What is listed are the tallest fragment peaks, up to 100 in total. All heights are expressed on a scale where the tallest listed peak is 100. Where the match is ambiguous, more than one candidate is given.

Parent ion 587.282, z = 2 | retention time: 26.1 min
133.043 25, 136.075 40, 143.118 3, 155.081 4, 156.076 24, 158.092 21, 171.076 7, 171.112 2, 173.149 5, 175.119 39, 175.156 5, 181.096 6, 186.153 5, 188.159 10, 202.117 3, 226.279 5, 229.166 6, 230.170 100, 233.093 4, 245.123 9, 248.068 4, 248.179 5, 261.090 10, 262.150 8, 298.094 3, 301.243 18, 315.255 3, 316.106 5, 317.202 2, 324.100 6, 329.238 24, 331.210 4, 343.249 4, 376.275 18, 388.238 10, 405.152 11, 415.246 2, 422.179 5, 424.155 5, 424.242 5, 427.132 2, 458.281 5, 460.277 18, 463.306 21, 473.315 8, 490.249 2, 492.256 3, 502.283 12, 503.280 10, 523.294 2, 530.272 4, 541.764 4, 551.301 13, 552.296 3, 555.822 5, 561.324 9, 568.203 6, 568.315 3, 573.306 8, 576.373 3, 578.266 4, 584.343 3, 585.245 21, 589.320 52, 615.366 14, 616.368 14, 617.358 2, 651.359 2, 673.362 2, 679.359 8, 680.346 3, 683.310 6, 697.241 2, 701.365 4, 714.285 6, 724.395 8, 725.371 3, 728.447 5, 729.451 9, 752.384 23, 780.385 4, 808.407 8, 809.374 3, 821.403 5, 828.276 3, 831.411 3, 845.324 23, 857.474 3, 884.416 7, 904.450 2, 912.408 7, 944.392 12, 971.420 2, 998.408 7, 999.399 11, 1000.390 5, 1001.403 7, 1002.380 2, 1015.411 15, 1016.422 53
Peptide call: [TMT6plex]-VMEYC[Carbamidomethyl]SR
Est. probability: 99%
Share of listed intensity explained: 48%; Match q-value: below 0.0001; Source protein: FAST kinase domain-containing protein 3, mitochondrial (FASTKD3, Q14CZ7); Species: Homo sapiens; Precursor neutral mass: 1172.549 Da; Stretches of unproven order: none
Ion assignments: 133.04 [immonium C(cam)], 136.08 [immonium Y], 158.09 [y1-17], 175.12 [y1], 230.17 [whole tag], 245.12 [y2-17], 262.15 [y2], 301.24 [a1], 329.24 [b1], 405.15 [y3-17], 422.18 [y3], 424.16 [internal MEY], 460.28 [b2], 561.32 [a3], 585.25 [y4], 589.32 [b3], 714.29 [y5], 752.38 [b4], 845.32 [y6], 884.42 [a5], 912.41 [b5]

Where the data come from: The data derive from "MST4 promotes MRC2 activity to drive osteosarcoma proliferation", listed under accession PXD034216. The biological source of the sample is Homo sapiens. The sample: strain: SaOS-2; material: osteosarcoma cells; tmt mix: MST4 overexpression and empty vector control, three replicates each. Protein cleavage by trypsin. The instrument was Orbitrap Fusion, and the fragmentation method was HCD.